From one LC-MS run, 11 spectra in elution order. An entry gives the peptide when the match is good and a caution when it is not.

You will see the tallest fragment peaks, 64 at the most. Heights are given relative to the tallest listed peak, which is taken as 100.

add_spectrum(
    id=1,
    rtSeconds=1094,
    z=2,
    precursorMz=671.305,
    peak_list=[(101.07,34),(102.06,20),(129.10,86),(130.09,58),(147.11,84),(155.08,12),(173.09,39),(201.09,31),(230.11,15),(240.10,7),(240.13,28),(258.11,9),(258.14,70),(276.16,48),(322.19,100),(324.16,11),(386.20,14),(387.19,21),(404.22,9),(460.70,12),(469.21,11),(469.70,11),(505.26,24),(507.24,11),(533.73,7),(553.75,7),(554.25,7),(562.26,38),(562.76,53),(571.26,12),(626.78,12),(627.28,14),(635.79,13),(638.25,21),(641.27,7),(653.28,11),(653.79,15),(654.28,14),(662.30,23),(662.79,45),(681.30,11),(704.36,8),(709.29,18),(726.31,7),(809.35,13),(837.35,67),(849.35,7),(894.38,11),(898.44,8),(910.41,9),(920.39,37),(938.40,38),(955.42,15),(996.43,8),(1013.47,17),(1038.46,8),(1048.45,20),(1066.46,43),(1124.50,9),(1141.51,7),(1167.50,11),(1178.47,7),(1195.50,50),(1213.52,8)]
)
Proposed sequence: AEQDH(+57.02)AQTQEK (likely)
Labelled peaks: 101.07 -> immonium Q, 102.06 -> immonium E, 129.10 -> y1-H2O, 130.09 -> y1-NH3, 147.11 -> y1, 173.09 -> a2, 201.09 -> b2, 230.11 -> internal-QT, 240.10 -> internal-EQ-H2O, 258.11 -> internal-EQ, 258.14 -> y2-H2O, 276.16 -> y2, 386.20 -> y3-H2O, 387.19 -> y3-NH3, 404.22 -> y3, 460.70 -> b8-H2O++, 469.70 -> b8++, 505.26 -> y4, 507.24 -> y8++, 533.73 -> b9++, 562.26 -> y9-H2O++, 562.76 -> y9-NH3++, 571.26 -> y9++, 626.78 -> y10-H2O++, 627.28 -> y10-H2O++ isotope, 635.79 -> y10++, 638.25 -> b5, 662.30 -> precursor-H2O++, 662.79 -> precursor-NH3++, 681.30 -> a6, 704.36 -> y6, 709.29 -> b6, 809.35 -> a7, 837.35 -> b7, 898.44 -> y7, 920.39 -> b8-H2O, 938.40 -> b8, 1013.47 -> y8, 1038.46 -> a9, 1048.45 -> b9-H2O, 1066.46 -> b9, 1124.50 -> y9-NH3, 1167.50 -> a10, 1178.47 -> b10-NH3, 1195.50 -> b10

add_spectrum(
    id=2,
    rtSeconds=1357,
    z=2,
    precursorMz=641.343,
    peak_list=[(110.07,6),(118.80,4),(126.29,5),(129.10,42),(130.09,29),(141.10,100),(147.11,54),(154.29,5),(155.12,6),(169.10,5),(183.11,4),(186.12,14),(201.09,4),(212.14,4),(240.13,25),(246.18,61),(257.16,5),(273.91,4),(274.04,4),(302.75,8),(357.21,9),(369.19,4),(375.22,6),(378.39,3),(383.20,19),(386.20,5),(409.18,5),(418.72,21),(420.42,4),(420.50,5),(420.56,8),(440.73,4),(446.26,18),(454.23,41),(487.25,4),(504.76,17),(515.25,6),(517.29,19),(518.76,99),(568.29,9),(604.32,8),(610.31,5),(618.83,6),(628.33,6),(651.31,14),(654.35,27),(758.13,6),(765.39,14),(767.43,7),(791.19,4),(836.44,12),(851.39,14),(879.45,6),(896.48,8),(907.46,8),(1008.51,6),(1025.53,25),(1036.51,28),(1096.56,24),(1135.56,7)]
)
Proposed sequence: K(+57.02)AEELHAAEVK (likely) / (+57.02)-KAEELHAAEVK (unlikely)
Labelled peaks under the best match: 110.07 -> immonium H, 129.10 -> y1-H2O, 130.09 -> y1-NH3, 147.11 -> y1, 201.09 -> internal-AE, 240.13 -> b2-NH3, 246.18 -> y2, 257.16 -> b2, 357.21 -> y3-H2O, 375.22 -> y3, 383.20 -> b6++, 386.20 -> b3, 409.18 -> internal-HAAE, 418.72 -> b7++, 446.26 -> y4, 454.23 -> b8++, 487.25 -> a4, 504.76 -> y9-NH3++, 515.25 -> b4, 517.29 -> y5, 518.76 -> b9++, 568.29 -> b10++, 610.31 -> b5-H2O, 628.33 -> b5, 654.35 -> y6, 765.39 -> b6, 767.43 -> y7, 879.45 -> y8-NH3, 896.48 -> y8, 907.46 -> b8, 1008.51 -> y9-NH3, 1025.53 -> y9, 1036.51 -> b9, 1096.56 -> y10, 1135.56 -> b10

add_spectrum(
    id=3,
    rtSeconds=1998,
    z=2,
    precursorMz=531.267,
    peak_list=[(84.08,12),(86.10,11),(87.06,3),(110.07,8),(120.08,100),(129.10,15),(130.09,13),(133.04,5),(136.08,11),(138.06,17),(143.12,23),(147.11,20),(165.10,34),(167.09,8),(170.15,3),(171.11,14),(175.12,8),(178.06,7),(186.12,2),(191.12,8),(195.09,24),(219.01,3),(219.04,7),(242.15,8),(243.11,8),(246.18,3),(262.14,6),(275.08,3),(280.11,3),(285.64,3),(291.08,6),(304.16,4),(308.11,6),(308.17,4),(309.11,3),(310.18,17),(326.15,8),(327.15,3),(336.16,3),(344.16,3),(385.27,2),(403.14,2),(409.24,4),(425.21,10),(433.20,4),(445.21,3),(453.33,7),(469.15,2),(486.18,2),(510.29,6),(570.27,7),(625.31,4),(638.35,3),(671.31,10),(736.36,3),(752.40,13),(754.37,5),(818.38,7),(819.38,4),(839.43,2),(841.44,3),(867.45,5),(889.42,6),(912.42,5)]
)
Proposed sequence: GHIESLYN(+0.98)K (confident)
Molecular formula: C47H72N12O16
Order taken from the database: G1-H2, S5-L6
Labelled peaks: 84.08 -> immonium K-NH3, 86.10 -> immonium L/I, 110.07 -> immonium H, 129.10 -> y1-H2O, 130.09 -> y1-NH3, 136.08 -> immonium Y, 147.11 -> y1, 167.09 -> a2, 195.09 -> b2, 262.14 -> y2, 304.16 -> y5-H2O++, 308.17 -> b3, 425.21 -> y3, 625.31 -> y5, 736.36 -> y6-H2O, 754.37 -> y6, 867.45 -> y7

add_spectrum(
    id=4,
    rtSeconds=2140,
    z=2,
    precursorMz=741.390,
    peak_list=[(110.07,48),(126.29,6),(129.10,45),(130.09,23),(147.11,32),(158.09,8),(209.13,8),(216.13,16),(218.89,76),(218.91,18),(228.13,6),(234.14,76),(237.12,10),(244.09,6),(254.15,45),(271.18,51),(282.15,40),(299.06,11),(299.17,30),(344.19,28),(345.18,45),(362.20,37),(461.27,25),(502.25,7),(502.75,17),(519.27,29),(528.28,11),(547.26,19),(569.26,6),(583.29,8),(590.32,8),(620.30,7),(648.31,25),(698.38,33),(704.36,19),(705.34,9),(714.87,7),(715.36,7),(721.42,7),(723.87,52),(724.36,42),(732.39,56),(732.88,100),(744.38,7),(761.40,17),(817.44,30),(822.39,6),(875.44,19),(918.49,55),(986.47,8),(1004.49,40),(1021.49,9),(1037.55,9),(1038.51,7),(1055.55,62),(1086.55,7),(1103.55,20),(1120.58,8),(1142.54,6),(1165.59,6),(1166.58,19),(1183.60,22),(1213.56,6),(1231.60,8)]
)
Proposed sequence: unassigned

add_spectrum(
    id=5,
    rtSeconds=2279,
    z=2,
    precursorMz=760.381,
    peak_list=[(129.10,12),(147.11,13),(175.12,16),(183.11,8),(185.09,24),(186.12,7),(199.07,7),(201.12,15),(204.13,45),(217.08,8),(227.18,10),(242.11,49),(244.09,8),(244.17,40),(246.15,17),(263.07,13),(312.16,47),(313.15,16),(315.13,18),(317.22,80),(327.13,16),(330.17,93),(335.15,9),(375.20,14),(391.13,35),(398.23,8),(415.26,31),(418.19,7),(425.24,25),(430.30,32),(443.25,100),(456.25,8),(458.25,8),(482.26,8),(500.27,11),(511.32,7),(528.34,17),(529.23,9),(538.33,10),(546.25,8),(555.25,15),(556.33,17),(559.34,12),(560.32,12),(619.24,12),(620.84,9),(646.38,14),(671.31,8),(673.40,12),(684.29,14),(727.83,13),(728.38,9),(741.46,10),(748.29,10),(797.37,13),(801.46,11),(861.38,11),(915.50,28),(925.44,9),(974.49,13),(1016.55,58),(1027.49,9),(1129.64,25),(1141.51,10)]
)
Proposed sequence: M(+15.99)DQLTNQLK(+57.02)EAR (likely)
Labelled peaks: 175.12 -> y1, 199.07 -> b2-CH4SO, 246.15 -> y2, 263.07 -> b2, 327.13 -> b3-CH4SO, 375.20 -> y3, 391.13 -> b3, 458.25 -> y7++, 500.27 -> y8-NH3++, 560.32 -> y4, 620.84 -> y10-NH3++, 673.40 -> y5, 728.38 -> precursor-CH4SO++, 801.46 -> y6, 915.50 -> y7, 1016.55 -> y8, 1129.64 -> y9

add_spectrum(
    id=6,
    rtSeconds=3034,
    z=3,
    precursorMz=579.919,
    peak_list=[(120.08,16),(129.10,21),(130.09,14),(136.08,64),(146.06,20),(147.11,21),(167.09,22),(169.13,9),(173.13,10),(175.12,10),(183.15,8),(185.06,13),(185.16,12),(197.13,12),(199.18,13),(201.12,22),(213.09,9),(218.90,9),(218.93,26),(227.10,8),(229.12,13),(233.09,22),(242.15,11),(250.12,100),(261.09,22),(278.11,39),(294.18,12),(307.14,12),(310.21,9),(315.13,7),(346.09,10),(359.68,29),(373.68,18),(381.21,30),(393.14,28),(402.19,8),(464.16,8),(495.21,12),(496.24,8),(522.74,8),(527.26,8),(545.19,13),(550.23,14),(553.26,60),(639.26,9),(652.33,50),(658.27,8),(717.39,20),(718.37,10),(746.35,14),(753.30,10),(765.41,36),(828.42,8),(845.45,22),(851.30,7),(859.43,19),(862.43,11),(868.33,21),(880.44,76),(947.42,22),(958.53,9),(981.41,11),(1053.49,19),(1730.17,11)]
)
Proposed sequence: DDDAGALVIDNGSGMC(+57.02)K (probable)
Molecular formula: C68H112N20O29S2
Order taken from the database: A4-A6, G12-S13, G14-M15
Labelled peaks: 129.10 -> y1-H2O, 130.09 -> y1-NH3, 147.11 -> y1, 307.14 -> y2, 346.09 -> b3, 495.21 -> y4, 545.19 -> b6, 639.26 -> y6, 658.27 -> b7, 753.30 -> y7, 851.30 -> y8-NH3, 868.33 -> y8, 981.41 -> y9

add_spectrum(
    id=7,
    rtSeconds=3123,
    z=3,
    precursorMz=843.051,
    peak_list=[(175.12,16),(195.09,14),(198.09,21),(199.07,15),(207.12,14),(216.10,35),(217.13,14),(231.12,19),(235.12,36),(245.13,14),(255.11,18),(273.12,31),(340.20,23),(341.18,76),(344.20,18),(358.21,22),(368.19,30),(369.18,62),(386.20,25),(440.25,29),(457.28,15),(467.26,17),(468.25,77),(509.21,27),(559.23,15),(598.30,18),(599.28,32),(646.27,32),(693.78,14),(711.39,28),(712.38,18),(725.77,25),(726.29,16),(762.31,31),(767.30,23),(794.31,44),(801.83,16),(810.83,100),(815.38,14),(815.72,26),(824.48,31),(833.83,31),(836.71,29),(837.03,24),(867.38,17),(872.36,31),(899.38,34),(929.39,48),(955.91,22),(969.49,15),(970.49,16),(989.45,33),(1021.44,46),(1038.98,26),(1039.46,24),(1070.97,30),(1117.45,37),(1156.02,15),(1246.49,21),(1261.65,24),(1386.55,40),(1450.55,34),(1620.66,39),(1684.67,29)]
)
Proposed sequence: QSGLVMLLPHGM(+15.99)EGMGPEHSSC(+57.02)R selected as M+1 (confident)
Molecular formula: C103H168N32O34S4
Order taken from the database: Q1-S2, G11-M12, G14-M15, P17-E18, S20-C22
Labelled peaks: 175.12 -> y1, 195.09 -> internal-HG, 198.09 -> b2-H2O, 199.07 -> b2-NH3, 207.12 -> internal-PH-CO, 216.10 -> b2, 217.13 -> internal-ML-CO, 231.12 -> internal-VM, 235.12 -> internal-PH, 245.13 -> internal-ML, 255.11 -> y4++, 273.12 -> b3, 344.20 -> internal-LVM, 368.19 -> b4-H2O, 369.18 -> b4-NH3, 386.20 -> b4, 467.26 -> b5-H2O, 468.25 -> b5-NH3, 509.21 -> y4, 559.23 -> y10++, 598.30 -> b6-H2O, 599.28 -> b6-NH3, 646.27 -> y5, 693.78 -> y13-CH4SO++, 711.39 -> b7-H2O, 712.38 -> b7-NH3, 725.77 -> y13++, 762.31 -> y14-CH4SO++, 794.31 -> y14++, 824.48 -> b8-H2O, 833.83 -> y15-H2O++, 836.71 -> precursor-H2O+++, 837.03 -> precursor-NH3+++, 872.36 -> y7, 899.38 -> y16++, 929.39 -> y8, 955.91 -> y17++, 1021.44 -> y18++, 1070.97 -> y19++, 1117.45 -> y10, 1156.02 -> y21++, 1246.49 -> y11, 1386.55 -> y13-CH4SO, 1450.55 -> y13, 1620.66 -> y15-CH4SO, 1684.67 -> y15

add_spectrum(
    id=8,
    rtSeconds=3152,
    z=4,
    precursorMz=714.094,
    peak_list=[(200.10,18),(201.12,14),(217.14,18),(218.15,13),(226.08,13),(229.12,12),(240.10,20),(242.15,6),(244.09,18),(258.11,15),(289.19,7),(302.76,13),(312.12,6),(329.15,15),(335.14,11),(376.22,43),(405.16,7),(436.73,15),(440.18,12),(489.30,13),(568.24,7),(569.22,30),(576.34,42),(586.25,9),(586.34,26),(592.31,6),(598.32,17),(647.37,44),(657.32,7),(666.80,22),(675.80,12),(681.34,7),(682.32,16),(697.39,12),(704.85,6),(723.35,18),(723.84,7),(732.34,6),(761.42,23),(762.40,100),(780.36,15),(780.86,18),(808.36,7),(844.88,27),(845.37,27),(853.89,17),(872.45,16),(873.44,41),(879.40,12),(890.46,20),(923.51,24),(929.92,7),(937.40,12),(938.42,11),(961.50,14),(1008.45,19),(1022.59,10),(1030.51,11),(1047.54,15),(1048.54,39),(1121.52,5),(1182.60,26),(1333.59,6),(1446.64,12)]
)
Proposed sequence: QAEQELADAHEQLNEVSAQN(+0.98)ASISAAK (probable) / QAEQELADAHEQLNEVSAQ(+0.98)NASISAAK (unlikely)
Molecular formula: C117H189N35O48
Order taken from the database: Q1-A2, Q4-E5, L6-Q12, N14-E15, A26-K27
Labelled peaks under the best match: 200.10 -> b2, 201.12 -> y2-NH3, 218.15 -> y2, 226.08 -> internal-NE-H2O, 229.12 -> internal-EV, 240.10 -> internal-EQ-H2O, 242.15 -> internal-QL, 244.09 -> internal-NE, 258.11 -> internal-EQ, 289.19 -> y3, 312.12 -> b3-NH3, 329.15 -> b3, 376.22 -> y4, 436.73 -> y9-H2O++, 440.18 -> b4-NH3, 489.30 -> y5, 568.24 -> b5-H2O, 569.22 -> b5-NH3, 576.34 -> y6, 586.25 -> b5, 647.37 -> y7, 666.80 -> b12-H2O++, 675.80 -> b12++, 682.32 -> b6-NH3, 732.34 -> b13++, 762.40 -> y8, 780.36 -> b14-H2O++, 780.86 -> b14-NH3++, 844.88 -> b15-H2O++, 845.37 -> b15-NH3++, 853.89 -> b15++, 872.45 -> y9-H2O, 873.44 -> y9-NH3, 890.46 -> y9, 938.42 -> b9-H2O, 961.50 -> y10, 1030.51 -> y11-H2O, 1048.54 -> y11, 1446.64 -> b13-NH3

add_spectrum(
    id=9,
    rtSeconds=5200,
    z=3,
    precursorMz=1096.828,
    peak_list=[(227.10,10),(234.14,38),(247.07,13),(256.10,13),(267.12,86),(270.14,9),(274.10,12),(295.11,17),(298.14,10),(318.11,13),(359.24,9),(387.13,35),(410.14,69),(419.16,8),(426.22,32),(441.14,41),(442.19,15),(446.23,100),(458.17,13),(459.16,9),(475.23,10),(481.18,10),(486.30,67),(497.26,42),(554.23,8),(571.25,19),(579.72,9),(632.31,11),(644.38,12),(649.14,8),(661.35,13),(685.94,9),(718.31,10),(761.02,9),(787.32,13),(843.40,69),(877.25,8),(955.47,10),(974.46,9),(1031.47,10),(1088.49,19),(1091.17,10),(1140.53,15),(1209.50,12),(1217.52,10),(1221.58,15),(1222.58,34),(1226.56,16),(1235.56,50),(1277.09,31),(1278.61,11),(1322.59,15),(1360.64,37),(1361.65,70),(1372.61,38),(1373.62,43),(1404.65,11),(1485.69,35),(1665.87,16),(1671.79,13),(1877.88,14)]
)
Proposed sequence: YMDASPATGDFESMLSVLHFNMPNWPDSK selected as M+1 (probable)
Molecular formula: C146H211N35O46S3
Order taken from the database: Y1-M2, P6-L15, S16-V17, N21-M22, P23-N24, P26-D27, S28-K29
Labelled peaks: 234.14 -> y2, 247.07 -> internal-MD, 256.10 -> internal-DAS-H2O, 267.12 -> a2, 270.14 -> internal-PAT, 274.10 -> internal-DAS, 295.11 -> b2, 318.11 -> internal-MDA, 410.14 -> b3, 442.19 -> internal-PATGD, 446.23 -> y4, 481.18 -> b4, 632.31 -> y5, 843.40 -> y7, 1088.49 -> y9, 1217.52 -> y10-H2O, 1235.56 -> y10, 1360.64 -> y24++, 1372.61 -> y11, 1485.69 -> y12, 1671.79 -> y14

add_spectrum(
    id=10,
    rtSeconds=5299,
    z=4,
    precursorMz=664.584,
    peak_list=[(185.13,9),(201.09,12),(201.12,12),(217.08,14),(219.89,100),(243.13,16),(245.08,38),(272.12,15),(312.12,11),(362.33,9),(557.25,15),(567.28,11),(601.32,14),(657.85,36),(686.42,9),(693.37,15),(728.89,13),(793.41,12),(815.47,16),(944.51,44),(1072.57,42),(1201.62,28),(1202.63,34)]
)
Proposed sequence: DELQAALEEAEAALEQEENK(+57.02)VLR (likely)
Labelled peaks: 185.13 -> internal-AL, 201.09 -> internal-EA, 217.08 -> a2, 243.13 -> internal-EL, 245.08 -> b2, 272.12 -> internal-AEA, 557.25 -> b5, 601.32 -> y9++, 657.85 -> y10++, 686.42 -> y5, 693.37 -> y11++, 728.89 -> y12++, 793.41 -> y13++, 815.47 -> y6, 944.51 -> y7, 1072.57 -> y8, 1201.62 -> y9, 1202.63 -> y9 isotope

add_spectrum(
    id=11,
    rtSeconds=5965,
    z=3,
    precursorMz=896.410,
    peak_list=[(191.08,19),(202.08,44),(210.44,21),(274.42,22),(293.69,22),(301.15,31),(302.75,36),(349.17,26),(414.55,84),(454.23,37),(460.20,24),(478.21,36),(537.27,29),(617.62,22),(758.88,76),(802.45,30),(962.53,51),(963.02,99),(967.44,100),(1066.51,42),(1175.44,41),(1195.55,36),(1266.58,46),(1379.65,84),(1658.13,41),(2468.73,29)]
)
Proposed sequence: MESC(+57.02)MPNLETILAEVDQFVESDK selected as M+2 (probable)
Molecular formula: C113H181N27O42S3
Order taken from the database: M1-I11, D16-V19, S21-K23
Labelled peaks: 349.17 -> y3, 454.23 -> internal-PNLE, 460.20 -> y4-H2O, 478.21 -> y4, 967.44 -> y8, 1066.51 -> y9, 1175.44 -> b10-H2O, 1195.55 -> y10, 1266.58 -> y11, 1379.65 -> y12

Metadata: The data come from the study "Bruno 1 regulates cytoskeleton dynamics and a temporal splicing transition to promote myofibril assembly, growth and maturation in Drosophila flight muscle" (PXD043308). In terms of species, the sample is from Drosophila melanogaster. Dissected flight muscle (30 flies per sample) processed with iST kit (trypsin); peptides separated on 25 cm C18 nanoLC column, 100 min gradient; Q Exactive HF, data-dependent top-10 acquisition, label-free. Recorded for this sample: material: flight muscle. Proteins were digested with trypsin. Fragmentation by HCD; spectra measured on Q Exactive HF.